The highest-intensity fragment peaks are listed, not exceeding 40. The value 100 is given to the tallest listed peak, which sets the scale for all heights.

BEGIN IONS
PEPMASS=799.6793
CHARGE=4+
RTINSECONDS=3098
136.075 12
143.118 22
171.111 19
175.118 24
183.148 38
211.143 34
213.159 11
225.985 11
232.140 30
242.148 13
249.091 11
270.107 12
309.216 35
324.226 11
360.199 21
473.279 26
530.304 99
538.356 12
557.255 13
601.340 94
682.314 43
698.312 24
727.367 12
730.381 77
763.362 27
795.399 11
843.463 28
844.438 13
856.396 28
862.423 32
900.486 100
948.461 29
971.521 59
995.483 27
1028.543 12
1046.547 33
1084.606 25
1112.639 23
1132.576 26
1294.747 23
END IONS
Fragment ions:
m/z 175.12: y1 +R
m/z 232.14: y2 +G
m/z 360.20: y3 +Q
m/z 473.28: y4 +L
m/z 530.30: y5 +G
m/z 601.34: y6 +A
m/z 730.38: y7 +E
m/z 843.46: y8 +L
m/z 900.49: y9 +G
m/z 971.52: y10 +A
m/z 1084.61: y11 +L
m/z 1294.75: y13 +PL
m/z 763.36: b7
m/z 862.42: b8 +V
m/z 1046.55: b10 +LA
m/z 1028.54: b10-18
m/z 143.12: internal VA-28
m/z 171.11: internal VA
m/z 183.15: internal PL-28
m/z 211.14: internal PL
m/z 213.16: internal VL
m/z 242.15: internal LQ
m/z 270.11: internal PDG
m/z 324.23: internal PLL
m/z 557.26: internal PDGSTV
m/z 136.08: Imm-Y
Match: EGKEYGVVLAPDGSTVAVEPLLAGLEAGLQGR
Confidence: 90%
Other possibilities: -
Theoretical neutral mass: 3194.6823 Da
Bonds covered: 15 of 31
Organism: Homo sapiens
Order taken from the database: E1-V7, L9-A10, P11-E19, P20-L21

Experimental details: Taxonomy: Homo sapiens. Sample details: material: urine; clinical group: healthy; extract: protein fraction (ultrafiltration retentate, digested); fraction: fraction 3-5; method: LC-MS/MS, Q Exactive. Fragmentation was carried out by HCD.